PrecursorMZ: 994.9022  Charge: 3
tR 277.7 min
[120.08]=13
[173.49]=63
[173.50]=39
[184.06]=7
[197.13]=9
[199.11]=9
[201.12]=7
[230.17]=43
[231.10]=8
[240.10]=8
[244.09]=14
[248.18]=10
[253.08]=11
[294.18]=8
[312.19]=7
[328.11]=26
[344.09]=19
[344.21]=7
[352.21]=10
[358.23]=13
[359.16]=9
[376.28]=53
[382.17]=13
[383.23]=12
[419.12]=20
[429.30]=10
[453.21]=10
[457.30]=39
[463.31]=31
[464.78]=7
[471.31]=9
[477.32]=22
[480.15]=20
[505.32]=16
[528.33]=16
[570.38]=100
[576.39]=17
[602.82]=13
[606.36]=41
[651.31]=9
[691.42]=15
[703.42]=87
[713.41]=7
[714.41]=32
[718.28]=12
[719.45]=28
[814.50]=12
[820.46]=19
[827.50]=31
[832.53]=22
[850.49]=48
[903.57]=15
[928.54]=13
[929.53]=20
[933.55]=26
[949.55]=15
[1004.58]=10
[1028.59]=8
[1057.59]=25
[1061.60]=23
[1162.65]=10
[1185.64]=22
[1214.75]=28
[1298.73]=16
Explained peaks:
mz,ion
230.17,intact tag
294.18,internal PTL-H2O
312.19,internal PTL
358.23,b1
359.16,internal TEQ
376.28,y1
383.23,internal APTL
471.31,b2
505.32,y2
528.33,b3
606.36,y3
714.41,b4
719.45,y4
827.50,b5
832.53,y5
903.57,y6
928.54,b6
1057.59,b7
1185.64,b8
1214.75,y9
1298.73,b9
Candidate peptides:
1. [+229.1629]-QIGWLTEQLPSGGTAPTLALLTEK[+229.1629] [very strong]
Chemical formula: C130[13C]8H226N30[15N]2O40
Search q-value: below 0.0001
Residues whose order the peaks leave open: P10-A15, P16-L18

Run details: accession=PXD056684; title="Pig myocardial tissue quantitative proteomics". The sample was prepared from Sus scrofa domesticus. Recorded for this sample: strain: Large White; material: myocardial tissue. The protein sample was treated with trypsin for digestion. Data were collected with HCD fragmentation on Orbitrap Fusion.